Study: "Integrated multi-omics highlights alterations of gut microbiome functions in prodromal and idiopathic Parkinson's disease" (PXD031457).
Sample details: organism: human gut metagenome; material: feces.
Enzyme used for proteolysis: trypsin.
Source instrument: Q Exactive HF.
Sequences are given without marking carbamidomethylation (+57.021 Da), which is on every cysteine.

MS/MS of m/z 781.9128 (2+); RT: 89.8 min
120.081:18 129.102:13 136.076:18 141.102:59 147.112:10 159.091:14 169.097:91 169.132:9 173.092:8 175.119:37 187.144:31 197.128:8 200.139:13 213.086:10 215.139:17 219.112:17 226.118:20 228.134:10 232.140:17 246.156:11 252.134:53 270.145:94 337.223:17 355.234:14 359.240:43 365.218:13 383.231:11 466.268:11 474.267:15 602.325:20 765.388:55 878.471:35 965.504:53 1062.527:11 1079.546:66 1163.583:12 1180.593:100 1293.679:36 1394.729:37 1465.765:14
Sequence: PATLTNSLYQDLAR (secure, 99%)
Modified residues: none; Elemental formula: C68H111N19O23; Calculated monoisotopic mass: 1561.8100 Da; Intensity explained: 84%; Cleavages seen: 13 of 13; Neutral mass: 1561.811 Da; Residues whose order the peaks leave open: none
Assignments:
immonium Y	136.076
a2	141.102
b2	169.097
internal-AT	173.092
y1	175.119
internal-TL-28	187.144
internal-TL-18	197.128
internal-TL	215.139
y2	246.156
b3-18	252.134
b3	270.145
a4	355.234
y3	359.240
b4-18	365.218
b4	383.231
b5-18	466.268
y4	474.267
y5	602.325
y6	765.388
y7	878.471
y8	965.504
y9-17	1062.527
y9	1079.546
y10	1180.593
y11	1293.679
y12	1394.729
y13	1465.765